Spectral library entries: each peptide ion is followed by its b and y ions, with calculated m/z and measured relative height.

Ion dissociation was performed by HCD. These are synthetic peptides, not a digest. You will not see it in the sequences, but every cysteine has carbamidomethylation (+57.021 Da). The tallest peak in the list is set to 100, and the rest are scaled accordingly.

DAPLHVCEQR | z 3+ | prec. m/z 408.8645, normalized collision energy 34
175.119	40	y1
187.071	18	b2
296.629	2	y4 2+
303.178	29	y2
346.163	2	y5 2+
414.693	100	y6 2+
432.220	12	y3
471.235	24	y7 2+
519.761	20	y8 2+
592.251	48	y4
691.319	48	y5
828.378	22	y6
941.462	5	y7

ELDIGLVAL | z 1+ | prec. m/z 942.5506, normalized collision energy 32
132.102	1	y1
203.139	7	y2
243.134	11	b2
302.207	4	y3
358.161	52	b3
415.292	1	y4
471.245	10	b4
528.266	100	b5
585.397	2	y6
641.350	61	b6
740.419	16	b7
811.456	4	b8

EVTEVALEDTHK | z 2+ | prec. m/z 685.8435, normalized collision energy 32
147.113	4	y1
229.118	26	b2
284.172	16	y2
330.166	24	b3
371.690	1	y6 2+
385.219	18	y3
407.209	2	y7 2+
456.743	7	y8 2+
459.209	21	b4
500.246	14	y4
521.264	2	y9 2+
558.277	5	b5
571.788	14	y10 2+
621.322	2	y11 2+
629.289	27	y5
742.373	42	y6
813.410	100	y7
912.479	49	y8
1041.521	20	y9
1142.569	40	y10

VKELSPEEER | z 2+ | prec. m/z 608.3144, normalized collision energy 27
175.119	5	y1
228.171	31	b2
304.162	8	y2
330.153	3	y5 2+
357.213	21	b3
433.204	2	y3
470.297	9	b4
557.329	11	b5
558.780	42	y9 2+
659.299	38	y5
746.332	46	y6
859.416	39	y7
912.467	4	b8
988.458	100	y8
1041.510	2	b9

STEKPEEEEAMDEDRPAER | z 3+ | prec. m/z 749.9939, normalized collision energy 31
175.119	6	y1
189.087	3	b2
314.680	6	y5 2+
318.130	2	b3
372.193	2	y6 2+
436.715	4	y7 2+
446.225	1	b4
472.251	4	y4
595.267	2	y10 2+
628.353	5	y5
659.788	2	y11 2+
724.310	5	y12 2+
743.379	1	y6
788.831	6	y13 2+
853.352	3	y14 2+
872.422	3	y7
901.879	100	y15 2+
965.926	5	y16 2+
1030.447	5	y17 2+
1037.431	2	b18 2+

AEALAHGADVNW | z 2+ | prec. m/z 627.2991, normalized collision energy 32
201.087	44	b2
205.097	54	y1
272.124	33	b3
319.140	18	y2
385.208	7	b4
418.698	3	b9 2+
456.245	6	b5
593.304	38	b6
650.326	19	b7
721.363	21	b8
798.353	2	y7
836.390	100	b9
869.390	3	y8
935.458	47	b10
982.474	2	y9
1049.501	54	b11
1053.511	5	y10